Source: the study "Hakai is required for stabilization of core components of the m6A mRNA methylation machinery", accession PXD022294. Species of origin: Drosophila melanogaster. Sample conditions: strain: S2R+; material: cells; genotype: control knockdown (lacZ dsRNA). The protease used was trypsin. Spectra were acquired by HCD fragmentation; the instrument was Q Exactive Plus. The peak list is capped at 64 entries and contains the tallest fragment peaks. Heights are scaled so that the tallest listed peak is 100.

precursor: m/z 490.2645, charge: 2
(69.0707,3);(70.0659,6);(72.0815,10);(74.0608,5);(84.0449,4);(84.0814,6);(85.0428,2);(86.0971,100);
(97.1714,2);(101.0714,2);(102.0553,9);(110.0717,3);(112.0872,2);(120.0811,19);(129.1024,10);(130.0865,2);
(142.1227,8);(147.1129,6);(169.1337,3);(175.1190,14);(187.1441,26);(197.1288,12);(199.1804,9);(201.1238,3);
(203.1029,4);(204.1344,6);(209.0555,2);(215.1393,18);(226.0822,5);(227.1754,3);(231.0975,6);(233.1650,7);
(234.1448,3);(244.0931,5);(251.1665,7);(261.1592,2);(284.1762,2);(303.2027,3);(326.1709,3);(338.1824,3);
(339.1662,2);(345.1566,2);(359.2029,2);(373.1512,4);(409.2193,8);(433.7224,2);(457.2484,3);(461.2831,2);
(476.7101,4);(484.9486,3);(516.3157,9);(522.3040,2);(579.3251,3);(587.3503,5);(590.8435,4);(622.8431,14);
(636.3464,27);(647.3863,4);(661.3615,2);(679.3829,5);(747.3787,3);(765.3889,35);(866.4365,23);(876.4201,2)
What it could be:
1. ITEGGLAYR	secure
Elemental formula: C43H70N12O14
Theoretical neutral mass: 978.5134 Da
Precursor mass error: +1.0 ppm
Intensity explained: 62%
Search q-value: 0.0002
Measured neutral mass: 978.514 Da
Residues whose order the peaks leave open: none
Peak identities:
175.12: y1
338.18: y2
409.22: y3
522.30: y4
579.33: y5
636.35: y6
765.39: y7
866.44: y8
433.72: y8++
215.14: b2
747.38: y7-H2O
197.13: b2-H2O
326.17: b3-H2O
187.14: a2
203.10: internal TE-CO
226.08: internal EGG-H2O
231.10: internal TE
244.09: internal EGG
74.06: immonium T
84.04: immonium E-H2O
86.10: immonium L/I
102.06: immonium E
112.09: immonium R-NH3